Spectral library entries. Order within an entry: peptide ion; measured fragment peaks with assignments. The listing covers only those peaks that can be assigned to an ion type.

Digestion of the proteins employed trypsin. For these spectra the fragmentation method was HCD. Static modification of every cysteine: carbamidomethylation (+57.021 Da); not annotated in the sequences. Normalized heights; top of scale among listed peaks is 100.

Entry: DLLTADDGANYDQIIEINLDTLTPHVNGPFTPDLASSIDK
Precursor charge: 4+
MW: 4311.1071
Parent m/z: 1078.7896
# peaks
342.203 (51) <b3>
356.219 (10) <int IIE>
357.179 (19) <int DQI>
375.228 (12) <y3>
393.141 (11) <int NYD>
407.157 (13) <int YDQ>
425.242 (22) <b4-H2O>
443.253 (54) <b4>
462.255 (20) <y4>
470.261 (22) <int DQII>
496.277 (31) <b5-H2O>
514.285 (20) <b5>
521.201 (19) <int NYDQ>
549.287 (35) <y5>
620.327 (29) <y6>
733.415 (41) <y7>
801.359 (11) <b8>
848.433 (10) <y8>
849.434 (17) <y16++>
849.932 (24) <y16++ isotope>
850.426 (43) <y16++ 2nd isotope>
872.411 (20) <b9>
889.452 (15) <y17-NH3++>
897.960 (98) <y17++>
927.496 (12) <y9-H2O>
939.484 (17) <y18-H2O++>
945.489 (100) <y9>
948.484 (46) <y18++>
986.439 (24) <b10>
1046.544 (17) <y10>
1047.542 (19) <y10 isotope>
1055.543 (38) <y20++>
1113.063 (67) <y21++>
1149.509 (29) <b11>
1169.592 (20) <y22++>
1170.104 (34) <y22++ isotope>
1175.583 (12) <y11-H2O>
1217.620 (16) <y23-H2O++>
1226.636 (49) <y23++>
1227.128 (86) <y23++ isotope>
1264.544 (21) <b12>
1283.158 (30) <y24++>
1290.664 (21) <y12>
1330.680 (14) <y13-NH3>
1338.679 (14) <y25-H2O++>
1347.690 (88) <y13>
1374.598 (19) <b13-H2O>
1375.595 (24) <b13-NH3>
1392.608 (45) <b13>
1404.224 (27) <y26++>
1404.722 (75) <y26++ isotope>
1461.740 (70) <y14>
1487.666 (22) <b14-H2O>
1505.694 (31) <b14>
1560.779 (33) <y15>
1697.870 (18) <y16>
1794.918 (56) <y17>
Confidence: 0.99

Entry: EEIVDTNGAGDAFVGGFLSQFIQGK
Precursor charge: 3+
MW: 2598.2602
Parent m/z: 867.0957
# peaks
186.124 (6) <y2-H2O>
204.135 (43) <y2>
205.097 (4) <int GF>
214.119 (5) <int VGG>
216.098 (18) <int TN>
231.097 (14) <a2>
233.166 (9) <int FL-CO>
241.082 (13) <b2-H2O>
244.093 (10) <int AGD>
259.093 (52) <b2>
261.161 (6) <int FL>
262.119 (11) <int GGF>
276.136 (5) <int QF>
301.115 (6) <int GAGD>
314.183 (23) <y3-H2O>
315.165 (32) <y3-NH3>
328.188 (7) <int IVD>
332.193 (49) <y3>
345.156 (5) <int SQF-H2O>
354.167 (25) <b3-H2O>
363.167 (19) <int SQF>
372.179 (30) <b3>
375.204 (9) <int AFVG>
388.148 (5) <int DTNG>
389.220 (7) <int QFI>
445.278 (35) <y4>
453.233 (14) <b4-H2O>
471.245 (11) <b4>
476.251 (11) <int FLSQ>
568.262 (5) <b5-H2O>
586.272 (7) <b5>
592.347 (38) <y5>
669.310 (11) <b6-H2O>
687.326 (8) <b6>
703.381 (8) <y6-NH3>
720.412 (19) <y6>
784.330 (6) <b7-NH3>
790.414 (6) <y7-NH3>
807.437 (94) <y7>
840.374 (12) <b8-H2O>
858.383 (9) <b8>
903.502 (4) <y8-NH3>
911.417 (6) <b9-H2O>
912.396 (8) <b9-NH3>
920.523 (42) <y8>
929.417 (10) <b9>
1067.600 (17) <y9>
1101.471 (13) <b11>
1124.613 (28) <y10>
1154.495 (10) <b12-H2O>
1155.491 (14) <b12-NH3>
1164.610 (7) <y11-NH3>
1172.511 (26) <b12>
1181.633 (100) <y11>
1280.703 (26) <y12>
1301.566 (5) <b13-H2O>
1302.557 (8) <b13-NH3>
1319.576 (11) <b13>
1427.762 (9) <y13>
1428.762 (9) <y13 isotope>
1532.684 (5) <b16>
Confidence: 0.99